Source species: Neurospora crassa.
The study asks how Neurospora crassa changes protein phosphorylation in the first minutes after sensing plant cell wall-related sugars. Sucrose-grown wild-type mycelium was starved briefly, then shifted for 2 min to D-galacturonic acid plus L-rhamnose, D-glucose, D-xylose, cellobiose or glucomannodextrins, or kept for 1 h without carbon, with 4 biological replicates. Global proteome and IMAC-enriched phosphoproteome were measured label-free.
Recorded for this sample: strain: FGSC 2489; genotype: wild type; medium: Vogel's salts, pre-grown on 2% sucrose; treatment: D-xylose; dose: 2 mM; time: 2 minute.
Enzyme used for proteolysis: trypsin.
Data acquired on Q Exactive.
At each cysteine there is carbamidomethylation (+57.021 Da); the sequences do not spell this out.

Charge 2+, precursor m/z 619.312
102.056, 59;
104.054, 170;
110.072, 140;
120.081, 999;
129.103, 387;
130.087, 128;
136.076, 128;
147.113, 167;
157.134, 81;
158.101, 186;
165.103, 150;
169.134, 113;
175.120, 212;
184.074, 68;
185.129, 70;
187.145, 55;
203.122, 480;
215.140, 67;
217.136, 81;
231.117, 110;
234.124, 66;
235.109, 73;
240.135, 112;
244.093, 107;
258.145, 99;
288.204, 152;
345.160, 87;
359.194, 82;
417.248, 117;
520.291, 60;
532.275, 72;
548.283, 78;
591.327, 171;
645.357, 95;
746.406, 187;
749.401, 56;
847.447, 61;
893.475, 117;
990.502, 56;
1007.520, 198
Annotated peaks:
imm E	102.056
imm M	104.054
imm F	120.081
y1	175.120
internal TI-CO	187.145
a2	203.122
internal TI	215.140
b2	231.117
y2	288.204
b3	345.160
y3	417.248
y4	532.275
y5	645.357
y6	746.406
y7	893.475
y8	1007.520
Rank 1: MVNFTIDEIR
Confidence: 99%
Other possibilities: none
Molecular formula: C54H88N14O17S; Theoretical neutral mass: 1236.6173 Da; Bond coverage: 8 of 9; Protein: Elongation factor 2 (cot-3, Q96X45); Position in protein: 1-10; Observed mass: 1236.609 Da